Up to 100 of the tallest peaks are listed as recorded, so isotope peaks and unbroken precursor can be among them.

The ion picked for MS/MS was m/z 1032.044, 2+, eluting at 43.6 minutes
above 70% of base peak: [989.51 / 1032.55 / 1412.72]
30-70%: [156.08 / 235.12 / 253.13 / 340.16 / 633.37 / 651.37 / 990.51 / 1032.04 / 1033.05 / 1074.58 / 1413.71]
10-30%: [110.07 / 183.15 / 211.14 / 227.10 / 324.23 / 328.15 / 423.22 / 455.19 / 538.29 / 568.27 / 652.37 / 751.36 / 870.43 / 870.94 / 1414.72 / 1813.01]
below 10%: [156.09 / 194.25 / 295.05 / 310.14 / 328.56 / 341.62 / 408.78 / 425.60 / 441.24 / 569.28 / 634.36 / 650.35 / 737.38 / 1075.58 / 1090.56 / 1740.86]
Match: IPIPETPPQTPPQVLDSPH
Probability correct: 99%
Other possibilities: none in contention
PTMs: none
Monoisotopic mass: 2062.0735 Da
Explained intensity: 67%
Cleavages seen: 10 of 18
Protein match: Connector enhancer of kinase suppressor of ras 1 (CNKSR1, Q969H4)
Protein positions: 284-302
Precursor neutral mass: 2062.073 Da
Ion assignments:
* 110.07 = imm(H)
* 156.08 = y1+
* 183.15 = a2+
* 211.14 = b2+
* 227.10 = int PE
* 235.12 = y2-H2O+
* 253.13 = y2+
* 310.14 = int PET-H2O
* 324.23 = b3+
* 328.15 = int PET
* 340.16 = y3+
* 441.24 = int IPET
* 455.19 = y4+
* 568.27 = y5+
* 569.28 = y5+ isotope
* 633.37 = b6-H2O+
* 650.35 = int PPQVLD
* 651.37 = b6+
* 652.37 = b6+ isotope
* 870.43 = y16++
* 870.94 = y16++ isotope
* 989.51 = y9+
* 990.51 = y9+ isotope
* 1074.58 = b10+
* 1075.58 = b10+ isotope
* 1090.56 = y10+
* 1412.72 = y13+

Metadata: Taxonomy: Homo sapiens. Fragmented by HCD.